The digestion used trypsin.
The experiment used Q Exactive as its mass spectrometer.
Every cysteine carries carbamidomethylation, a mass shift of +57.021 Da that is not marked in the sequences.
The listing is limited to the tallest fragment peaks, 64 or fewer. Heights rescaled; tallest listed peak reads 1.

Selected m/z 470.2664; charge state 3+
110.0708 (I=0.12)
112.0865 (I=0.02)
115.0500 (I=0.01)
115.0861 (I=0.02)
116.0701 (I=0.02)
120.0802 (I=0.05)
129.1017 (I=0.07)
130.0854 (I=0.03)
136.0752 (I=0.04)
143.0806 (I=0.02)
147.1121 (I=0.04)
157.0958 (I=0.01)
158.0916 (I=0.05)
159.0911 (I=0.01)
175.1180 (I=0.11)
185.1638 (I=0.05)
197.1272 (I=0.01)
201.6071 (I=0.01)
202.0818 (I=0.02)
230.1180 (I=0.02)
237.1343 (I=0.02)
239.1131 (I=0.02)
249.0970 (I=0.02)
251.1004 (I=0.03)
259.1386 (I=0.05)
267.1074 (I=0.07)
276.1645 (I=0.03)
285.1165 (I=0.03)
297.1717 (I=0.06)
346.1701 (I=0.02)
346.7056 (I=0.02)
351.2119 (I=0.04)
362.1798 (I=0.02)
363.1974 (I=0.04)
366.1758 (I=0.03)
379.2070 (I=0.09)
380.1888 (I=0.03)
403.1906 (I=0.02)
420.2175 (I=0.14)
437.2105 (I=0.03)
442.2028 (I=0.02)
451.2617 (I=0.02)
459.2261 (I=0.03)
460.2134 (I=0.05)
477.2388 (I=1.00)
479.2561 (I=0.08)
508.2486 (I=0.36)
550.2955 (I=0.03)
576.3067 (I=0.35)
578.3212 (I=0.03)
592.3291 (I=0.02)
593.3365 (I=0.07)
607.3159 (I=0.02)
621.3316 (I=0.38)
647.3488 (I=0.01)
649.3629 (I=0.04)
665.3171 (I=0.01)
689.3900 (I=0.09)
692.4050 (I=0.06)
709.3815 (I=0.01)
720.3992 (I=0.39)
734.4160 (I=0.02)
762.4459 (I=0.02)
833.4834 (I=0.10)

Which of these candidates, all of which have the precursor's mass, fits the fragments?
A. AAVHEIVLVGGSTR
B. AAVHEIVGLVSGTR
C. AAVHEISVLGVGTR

AAVHEIVLVGGSTR, candidate A.

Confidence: 0.99
Marked peaks:
110.0708 → imm H
112.0865 → imm R-NH3
115.0500 → int(GG)
115.0861 → a(2)
129.1017 → int(VG-CO)
143.0806 → b(2)
157.0958 → int(VG)
158.0916 → y(1)-NH3
175.1180 → y(1)
201.6071 → y(4)-H2O(2+)
202.0818 → int(GGS)
230.1180 → y(5)-H2O(2+)
237.1343 → int(VH)
239.1131 → int(HE-CO)
249.0970 → int(HE-H2O)
259.1386 → y(2)-NH3
267.1074 → int(HE)
276.1645 → y(2)
346.1701 → y(3)-NH3
351.2119 → a(4)
362.1798 → int(HEI-H2O)
363.1974 → y(3)
366.1758 → int(VHE)
379.2070 → b(4)
380.1888 → int(HEI)
403.1906 → y(4)-NH3
420.2175 → y(4)
437.2105 → int(AVHE)
459.2261 → y(5)-H2O
460.2134 → y(5)-NH3
477.2388 → y(5)
479.2561 → int(VHEI)
508.2486 → b(5)
576.3067 → y(6)
593.3365 → a(6)
621.3316 → b(6)
689.3900 → y(7)
692.4050 → a(7)
720.3992 → b(7)
833.4834 → b(8)